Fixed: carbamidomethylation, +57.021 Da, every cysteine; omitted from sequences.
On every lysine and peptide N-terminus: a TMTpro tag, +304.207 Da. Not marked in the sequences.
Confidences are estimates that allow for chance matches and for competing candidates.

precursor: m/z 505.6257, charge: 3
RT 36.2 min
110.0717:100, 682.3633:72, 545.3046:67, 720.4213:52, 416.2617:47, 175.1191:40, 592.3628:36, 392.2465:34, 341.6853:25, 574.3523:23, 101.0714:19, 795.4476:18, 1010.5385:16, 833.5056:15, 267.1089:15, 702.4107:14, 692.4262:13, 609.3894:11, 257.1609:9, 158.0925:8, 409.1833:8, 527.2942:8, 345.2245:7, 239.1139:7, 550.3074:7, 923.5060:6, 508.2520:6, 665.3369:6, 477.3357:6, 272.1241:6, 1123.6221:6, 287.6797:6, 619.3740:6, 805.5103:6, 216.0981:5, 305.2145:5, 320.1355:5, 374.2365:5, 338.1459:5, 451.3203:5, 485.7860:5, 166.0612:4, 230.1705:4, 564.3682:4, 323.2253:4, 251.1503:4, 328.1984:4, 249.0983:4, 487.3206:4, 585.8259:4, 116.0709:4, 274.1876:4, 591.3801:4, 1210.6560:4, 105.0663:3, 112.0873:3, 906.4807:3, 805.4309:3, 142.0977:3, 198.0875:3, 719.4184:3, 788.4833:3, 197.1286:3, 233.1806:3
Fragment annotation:
mz,ion
101.0714,imm. Q
110.0717,imm. H
112.0873,imm. R-NH3
158.0925,y1-NH3+
175.1191,y1+
198.0875,internal SQ-H2O
216.0981,internal SQ
239.1139,internal HE-CO
249.0983,internal HE-H2O
251.1503,internal IH
257.1609,y2-NH3+
267.1089,internal HE
272.1241,internal EAA
274.1876,y2+
305.2145,tag ion
320.1355,internal HEA-H2O
328.1984,y3-NH3+
338.1459,internal HEA
341.6853,y6++
345.2245,y3+
392.2465,b1+
409.1833,internal HEAA
416.2617,y4+
477.3357,a2+
485.7860,b6++
487.3206,b2-H2O+
508.2520,internal QIHE
527.2942,y5-H2O+
545.3046,y5+
550.3074,b7++
564.3682,a3+
574.3523,b3-H2O+
585.8259,b8++
592.3628,b3+
665.3369,y6-NH3+
682.3633,y6+
692.4262,a4+
702.4107,b4-H2O+
720.4213,b4+
795.4476,y7+
805.5103,a5+
833.5056,b5+
906.4807,y8-NH3+
923.5060,y8+
1010.5385,y9+
1123.6221,y10+
Proposed peptides:
#1 SLSQIHEAAVR [very strong, 99%]
Modifications: only the fixed ones; Formula: C59[13C]7H112N18[15N]2O20; Matched intensity: 91%; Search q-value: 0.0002; Protein match: Myoferlin (MYOF, Q9NZM1); Organism: Homo sapiens; Measured neutral mass: 1513.855 Da

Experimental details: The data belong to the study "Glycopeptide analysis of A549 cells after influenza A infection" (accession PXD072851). Sample details: organism: Homo sapiens; influenza A virus; strain: A549; material: cells; fraction: F14. Proteins were digested with trypsin. Fragmented by HCD.